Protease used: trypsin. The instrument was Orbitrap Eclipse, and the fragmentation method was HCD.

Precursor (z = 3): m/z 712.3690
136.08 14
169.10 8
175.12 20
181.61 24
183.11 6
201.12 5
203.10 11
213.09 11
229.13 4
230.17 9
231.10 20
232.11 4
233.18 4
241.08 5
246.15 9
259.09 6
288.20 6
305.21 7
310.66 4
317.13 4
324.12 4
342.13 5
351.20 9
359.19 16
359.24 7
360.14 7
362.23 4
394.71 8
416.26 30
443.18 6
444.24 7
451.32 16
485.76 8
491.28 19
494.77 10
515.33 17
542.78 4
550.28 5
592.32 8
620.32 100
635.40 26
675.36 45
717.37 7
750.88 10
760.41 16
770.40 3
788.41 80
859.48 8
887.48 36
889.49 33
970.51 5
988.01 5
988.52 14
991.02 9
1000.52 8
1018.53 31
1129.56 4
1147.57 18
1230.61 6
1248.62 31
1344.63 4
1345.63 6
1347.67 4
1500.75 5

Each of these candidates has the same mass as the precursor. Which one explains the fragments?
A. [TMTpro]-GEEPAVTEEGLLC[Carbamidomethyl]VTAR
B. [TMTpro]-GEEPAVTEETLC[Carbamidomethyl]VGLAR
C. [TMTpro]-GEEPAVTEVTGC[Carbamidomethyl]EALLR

The answer is B. Compare the matched b and y ions: 14 for A, 17 for B and 13 for C.

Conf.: firm, 99%
Peak assignments:
620.32 b3
788.41 b5
675.36 y6
887.48 b6
889.49 y8
1018.53 y9
1248.62 y11
416.26 y4
175.12 y1
231.10 TE internal
491.28 b2
1147.57 y10
515.33 y5
760.41 a5
988.52 b7
203.10 TE-CO internal
213.09 TE-H2O internal
246.15 y2
859.48 a6
592.32 a3
1000.52 y9-H2O
169.10 PA internal
305.21 intact tag
360.14 TEE internal
359.24 y3
717.37 b4
183.11 VT-H2O internal
1230.61 y11-H2O
259.09 EE internal
241.08 EE-H2O internal
201.12 VT internal
342.13 TEE-H2O internal
970.51 b7-H2O
317.13 C[Carbamidomethyl]VG internal
229.13 y2-NH3
362.23 b1
1129.56 y10-H2O
770.40 b5-H2O